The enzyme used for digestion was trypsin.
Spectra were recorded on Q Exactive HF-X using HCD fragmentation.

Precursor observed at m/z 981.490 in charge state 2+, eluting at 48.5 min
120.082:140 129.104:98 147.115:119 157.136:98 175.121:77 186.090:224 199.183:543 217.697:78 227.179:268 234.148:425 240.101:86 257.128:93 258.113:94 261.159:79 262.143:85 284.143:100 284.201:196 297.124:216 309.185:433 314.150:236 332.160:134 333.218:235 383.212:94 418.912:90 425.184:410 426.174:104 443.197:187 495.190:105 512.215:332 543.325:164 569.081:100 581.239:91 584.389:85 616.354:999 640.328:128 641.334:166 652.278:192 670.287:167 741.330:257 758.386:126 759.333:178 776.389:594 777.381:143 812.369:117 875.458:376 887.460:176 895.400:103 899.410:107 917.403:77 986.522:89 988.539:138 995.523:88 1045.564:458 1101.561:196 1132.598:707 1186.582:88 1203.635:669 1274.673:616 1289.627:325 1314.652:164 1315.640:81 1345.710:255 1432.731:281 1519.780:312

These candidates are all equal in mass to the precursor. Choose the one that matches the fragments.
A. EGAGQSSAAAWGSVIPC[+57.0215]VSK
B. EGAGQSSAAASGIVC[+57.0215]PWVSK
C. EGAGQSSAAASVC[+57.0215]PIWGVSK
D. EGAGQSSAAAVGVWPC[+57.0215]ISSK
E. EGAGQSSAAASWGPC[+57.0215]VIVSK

Candidate B. Matched b and y ions per candidate: 12 for A, 19 for B, 14 for C, 11 for D and 14 for E.

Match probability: 0.99
Peaks accounted for:
  147.115 y(1) +K
  234.148 y(2) +S
  333.218 y(3) +V
  616.354 y(5) +PW
  776.389 y(6) +C[+57.0215]
  875.458 y(7) +V
  988.539 y(8) +I
  1045.564 y(9) +G
  1132.598 y(10) +S
  1203.635 y(11) +A
  1274.673 y(12) +A
  1345.710 y(13) +A
  1432.731 y(14) +S
  1519.780 y(15) +S
  258.113 b(3) +EGA
  443.197 b(5) +GQ
  759.333 b(9)
  917.403 b(11) +AS
  1186.582 b(14) +GIV
  129.104 y(1)-H2O
  240.101 b(3)-H2O
  297.124 b(4)-H2O
  425.184 b(5)-H2O
  512.215 b(6)-H2O
  670.287 b(8)-H2O
  741.330 b(9)-H2O
  812.369 b(10)-H2O
  186.090 int. GQ
  257.128 int. AGQ
  284.143 int. PW
  314.150 int. GAGQ
  383.212 int. PWV